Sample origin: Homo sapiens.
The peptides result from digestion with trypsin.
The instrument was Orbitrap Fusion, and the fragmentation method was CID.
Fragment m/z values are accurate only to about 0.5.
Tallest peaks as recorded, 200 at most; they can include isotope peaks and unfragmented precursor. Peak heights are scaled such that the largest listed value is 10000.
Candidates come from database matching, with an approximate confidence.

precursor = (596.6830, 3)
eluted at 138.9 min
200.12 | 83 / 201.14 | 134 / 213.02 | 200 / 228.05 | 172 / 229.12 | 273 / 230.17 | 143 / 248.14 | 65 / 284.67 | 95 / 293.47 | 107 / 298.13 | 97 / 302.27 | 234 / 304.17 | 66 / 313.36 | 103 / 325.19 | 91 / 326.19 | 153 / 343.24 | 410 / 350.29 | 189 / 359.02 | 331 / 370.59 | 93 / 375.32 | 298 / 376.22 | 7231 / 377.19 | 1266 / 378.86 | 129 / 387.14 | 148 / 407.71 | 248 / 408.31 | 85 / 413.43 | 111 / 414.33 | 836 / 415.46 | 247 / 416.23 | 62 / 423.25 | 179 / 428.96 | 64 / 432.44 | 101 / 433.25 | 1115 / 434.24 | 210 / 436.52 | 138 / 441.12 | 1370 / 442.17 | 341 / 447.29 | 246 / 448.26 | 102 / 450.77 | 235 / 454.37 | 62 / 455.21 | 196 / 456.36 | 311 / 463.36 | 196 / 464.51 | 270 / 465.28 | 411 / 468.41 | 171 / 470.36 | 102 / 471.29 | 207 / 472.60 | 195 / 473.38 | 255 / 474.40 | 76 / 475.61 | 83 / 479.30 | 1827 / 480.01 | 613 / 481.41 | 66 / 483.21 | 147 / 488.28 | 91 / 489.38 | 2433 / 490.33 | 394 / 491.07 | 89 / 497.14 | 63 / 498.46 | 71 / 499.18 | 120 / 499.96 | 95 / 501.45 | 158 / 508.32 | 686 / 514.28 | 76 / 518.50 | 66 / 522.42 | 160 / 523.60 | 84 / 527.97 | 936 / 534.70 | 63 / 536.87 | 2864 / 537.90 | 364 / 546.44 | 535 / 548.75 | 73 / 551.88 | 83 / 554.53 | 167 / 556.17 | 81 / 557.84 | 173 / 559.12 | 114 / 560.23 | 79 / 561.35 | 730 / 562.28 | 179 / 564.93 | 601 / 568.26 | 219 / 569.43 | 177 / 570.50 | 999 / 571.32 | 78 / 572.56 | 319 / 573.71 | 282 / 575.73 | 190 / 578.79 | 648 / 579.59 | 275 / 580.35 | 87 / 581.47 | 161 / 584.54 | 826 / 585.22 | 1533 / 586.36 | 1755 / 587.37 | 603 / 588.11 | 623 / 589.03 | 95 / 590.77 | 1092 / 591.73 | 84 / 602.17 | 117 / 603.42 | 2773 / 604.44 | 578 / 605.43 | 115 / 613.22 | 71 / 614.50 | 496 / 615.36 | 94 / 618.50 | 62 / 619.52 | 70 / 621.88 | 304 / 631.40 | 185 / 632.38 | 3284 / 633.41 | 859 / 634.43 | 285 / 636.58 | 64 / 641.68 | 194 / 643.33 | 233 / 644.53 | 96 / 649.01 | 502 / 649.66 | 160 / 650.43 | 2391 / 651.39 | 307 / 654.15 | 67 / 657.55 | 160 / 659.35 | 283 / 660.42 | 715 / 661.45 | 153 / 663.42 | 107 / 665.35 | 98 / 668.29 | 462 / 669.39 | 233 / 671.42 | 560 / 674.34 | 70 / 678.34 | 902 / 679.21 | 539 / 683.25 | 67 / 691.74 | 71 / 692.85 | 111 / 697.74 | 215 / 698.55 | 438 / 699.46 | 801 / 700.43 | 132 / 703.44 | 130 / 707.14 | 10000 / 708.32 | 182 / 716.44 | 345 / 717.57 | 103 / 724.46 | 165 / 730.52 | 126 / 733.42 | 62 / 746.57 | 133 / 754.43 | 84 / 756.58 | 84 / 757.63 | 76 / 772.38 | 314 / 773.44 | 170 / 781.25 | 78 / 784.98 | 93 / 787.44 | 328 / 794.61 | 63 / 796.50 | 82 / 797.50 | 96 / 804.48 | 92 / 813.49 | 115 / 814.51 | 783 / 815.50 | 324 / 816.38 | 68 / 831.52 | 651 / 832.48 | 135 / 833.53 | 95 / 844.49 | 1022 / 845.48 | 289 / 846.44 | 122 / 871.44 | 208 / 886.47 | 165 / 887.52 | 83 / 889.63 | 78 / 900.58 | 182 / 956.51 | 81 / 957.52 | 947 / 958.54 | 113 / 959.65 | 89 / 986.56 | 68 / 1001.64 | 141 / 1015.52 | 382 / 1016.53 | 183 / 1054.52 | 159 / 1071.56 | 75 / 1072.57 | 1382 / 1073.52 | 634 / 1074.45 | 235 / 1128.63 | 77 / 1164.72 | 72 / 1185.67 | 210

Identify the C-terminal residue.
Lysine [K].

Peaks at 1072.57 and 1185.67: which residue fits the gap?
The observed gap, 113.10, agrees with the residue mass of leucine or isoleucine (L/I), 113.08.

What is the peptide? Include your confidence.
(tmt)-NLAEDRSGINLK(tmt)
Confidence: very high, 99%
Not ruled out: nothing close

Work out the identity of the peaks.
376.22 y1, 377.19 y1 isotope, 489.38 y2, 490.33 y2 isotope, 508.32 b7^2+, 527.97 b8-18^2+, 536.87 b8^2+, 584.54 b9-18^2+, 586.36 y3-17, 587.37 y3-17 isotope, 590.77 precursor-18^3+, 603.42 y3, 604.44 y3 isotope, 650.43 b10^2+, 699.46 y4-17, 700.43 y4-17 isotope, 707.14 b11^2+, 716.44 y4, 717.57 y4 isotope, 772.38 b5, 773.44 b5 isotope, 1015.52 b7, 1016.53 b7 isotope, 1072.57 b8, 1073.52 b8 isotope, 1185.67 b9

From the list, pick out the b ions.
b5, b7, b8, b9, b10 and b11.

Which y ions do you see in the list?
y1, y2, y3 and y4.

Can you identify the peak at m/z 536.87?
The identity of the m/z 536.87 peak is b8^2+: the first 8 residues (NLAEDRSG), charge 2+.